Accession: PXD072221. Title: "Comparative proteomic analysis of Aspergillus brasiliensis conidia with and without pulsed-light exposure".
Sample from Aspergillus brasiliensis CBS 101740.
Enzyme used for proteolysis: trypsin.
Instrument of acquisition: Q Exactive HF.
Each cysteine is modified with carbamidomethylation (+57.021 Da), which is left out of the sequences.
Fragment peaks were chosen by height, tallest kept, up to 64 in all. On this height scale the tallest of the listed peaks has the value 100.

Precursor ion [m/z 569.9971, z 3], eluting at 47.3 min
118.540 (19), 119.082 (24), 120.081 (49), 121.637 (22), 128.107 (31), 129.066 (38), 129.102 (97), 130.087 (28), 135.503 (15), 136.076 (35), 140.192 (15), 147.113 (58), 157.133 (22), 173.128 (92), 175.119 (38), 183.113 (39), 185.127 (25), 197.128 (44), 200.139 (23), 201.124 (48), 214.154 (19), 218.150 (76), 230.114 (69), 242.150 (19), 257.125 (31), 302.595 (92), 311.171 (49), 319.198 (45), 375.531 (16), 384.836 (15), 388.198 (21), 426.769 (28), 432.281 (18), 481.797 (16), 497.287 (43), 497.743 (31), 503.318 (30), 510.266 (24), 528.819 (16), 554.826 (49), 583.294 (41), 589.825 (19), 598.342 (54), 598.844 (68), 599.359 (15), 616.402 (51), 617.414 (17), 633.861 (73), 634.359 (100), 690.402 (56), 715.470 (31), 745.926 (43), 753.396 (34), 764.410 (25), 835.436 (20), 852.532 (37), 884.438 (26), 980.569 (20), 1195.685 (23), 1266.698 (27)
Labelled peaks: 147.113 y1 +K, 218.150 y2 +A, 319.198 y3 +T, 432.281 y4 +L, 503.318 y5 +A, 616.402 y6 +L, 715.470 y7 +V, 852.532 y8 +H, 426.769 y8++, 554.826 y11++ +GAQ, 1195.685 y12 +S, 598.342 y12++, 633.861 y13++ +A, 690.402 y14++ +L, 201.124 b2 +VT, 745.926 b15++, 129.102 y1-H2O, 130.087 y1-NH3, 200.139 y2-H2O, 481.797 y9-H2O++, 589.825 y12-NH3++, 183.113 b2-H2O, 311.171 b3-H2O, 173.128 a2, 129.066 int. GA, 157.133 int. LA-CO, 185.127 int. LA, 214.154 int. QL-CO, 230.114 int. TQ, 242.150 int. QL, 257.125 int. GAQ, 598.844 y12++ isotope, 634.359 y13++ isotope
Proposed peptide: VTQLASGAQHVLALTAK
Conf.: 0.99
Lower-ranked matches: none found
Mods: none | Formula: C75H130N22O23 | Precursor mass error: +0.9 ppm | Share of listed intensity explained: 66% | Bond coverage: 13 of 16 | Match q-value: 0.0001 | Residues the ladder does not order: V1-T2, G7-Q9